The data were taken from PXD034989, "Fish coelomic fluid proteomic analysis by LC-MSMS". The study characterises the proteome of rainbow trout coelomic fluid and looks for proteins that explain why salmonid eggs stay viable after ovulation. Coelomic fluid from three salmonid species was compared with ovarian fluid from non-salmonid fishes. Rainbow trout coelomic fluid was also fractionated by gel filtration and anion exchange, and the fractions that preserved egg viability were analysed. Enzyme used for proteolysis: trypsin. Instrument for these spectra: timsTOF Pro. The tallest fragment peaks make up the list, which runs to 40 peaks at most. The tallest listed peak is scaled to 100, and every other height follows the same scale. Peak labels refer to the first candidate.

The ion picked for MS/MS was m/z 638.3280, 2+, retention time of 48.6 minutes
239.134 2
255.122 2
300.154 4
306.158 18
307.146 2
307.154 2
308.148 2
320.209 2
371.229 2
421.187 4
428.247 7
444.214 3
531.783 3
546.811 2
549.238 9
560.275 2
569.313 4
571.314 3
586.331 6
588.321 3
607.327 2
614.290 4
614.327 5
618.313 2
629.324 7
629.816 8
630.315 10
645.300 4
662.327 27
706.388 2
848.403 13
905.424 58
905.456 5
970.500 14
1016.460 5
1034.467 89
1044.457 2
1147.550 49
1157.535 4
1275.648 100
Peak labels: {"306.158": "y2", "421.187": "y3", "549.238": "y4", "662.327": "y5", "848.403": "y6", "905.424": "y7", "1034.467": "y8", "1147.550": "y9", "371.229": "b3", "428.247": "b4", "614.327": "b5", "970.500": "b8", "645.300": "y5-NH3", "444.214": "y7-H2O 2+", "1016.460": "y8-H2O", "586.331": "a5", "629.324": "prec-H2O 2+", "629.816": "prec-NH3 2+", "1275.648": "prec", "300.154": "internal-LEG", "630.315": "prec-NH3 2+ iso1"}
Proposed sequence: KLEGWLQDMR
Probability correct: 0.99
Molecular formula: C56H90N16O16S
Theoretical neutral mass: 1274.6441 Da
Matched intensity: 89%
Cleavages seen: 8 of 9
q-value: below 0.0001